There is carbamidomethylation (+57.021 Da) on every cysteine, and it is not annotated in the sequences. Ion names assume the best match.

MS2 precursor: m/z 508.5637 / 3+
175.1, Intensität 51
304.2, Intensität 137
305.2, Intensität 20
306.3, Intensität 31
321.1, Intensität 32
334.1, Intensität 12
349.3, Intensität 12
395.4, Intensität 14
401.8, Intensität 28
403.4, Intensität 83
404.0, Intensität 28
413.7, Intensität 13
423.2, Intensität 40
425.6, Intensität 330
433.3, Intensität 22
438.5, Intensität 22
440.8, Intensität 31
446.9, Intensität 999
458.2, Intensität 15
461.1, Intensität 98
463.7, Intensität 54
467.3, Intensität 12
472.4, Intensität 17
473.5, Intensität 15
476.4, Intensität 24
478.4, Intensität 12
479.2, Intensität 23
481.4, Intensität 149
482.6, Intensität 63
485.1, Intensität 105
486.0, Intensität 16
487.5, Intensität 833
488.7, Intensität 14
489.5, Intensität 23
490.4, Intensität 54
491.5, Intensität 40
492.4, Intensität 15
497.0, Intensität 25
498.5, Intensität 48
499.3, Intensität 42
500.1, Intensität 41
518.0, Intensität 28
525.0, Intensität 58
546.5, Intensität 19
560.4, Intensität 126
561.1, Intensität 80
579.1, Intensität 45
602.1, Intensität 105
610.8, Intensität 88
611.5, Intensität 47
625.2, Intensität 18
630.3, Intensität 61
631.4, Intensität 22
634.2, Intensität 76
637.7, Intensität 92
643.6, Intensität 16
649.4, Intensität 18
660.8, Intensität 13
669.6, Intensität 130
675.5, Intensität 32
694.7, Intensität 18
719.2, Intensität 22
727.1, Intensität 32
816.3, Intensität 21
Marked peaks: 175.1: y1 +R, 304.2: y2 +E, 433.3: y3 +E, 403.4: y6 2+ +RSE, 461.1: y7 2+ +D, 560.4: y9 2+ +AK, 669.6: y11 2+ +AM[Oxidation], 446.9: y11 3+, 727.1: y12 2+ +D, 485.1: y12 3+, 476.4: b5, 719.2: b7 +KD, 481.4: b9 2+ +RS, 610.8: b11 2+ +EE, 675.5: b12 2+ +E
Call: ADAM[Oxidation]AKDRSEEER
How sure: 99%
Lower-ranked matches: -
Molecular formula: C58H98N20O26S
Theoretical neutral mass: 1522.6682 Da
Error: +0.7 ppm
Matched intensity: 44%
Bond coverage: 10 of 12
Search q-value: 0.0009
Organism: Mus musculus
Order not fixed by the main ion series: A3-M4, R8-S9

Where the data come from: Species sampled: Mus musculus. Experimental condition: run type: fraction series; material: bone marrow-derived macrophage conditioned medium; medium: serum-free medium; time: 24 hours culture; extract: SDS-PAGE gel slices, in-gel trypsin digest. Proteins were digested with trypsin. Spectra from LTQ Orbitrap. Low-resolution MS/MS; allow 0.5 m/z on fragment masses.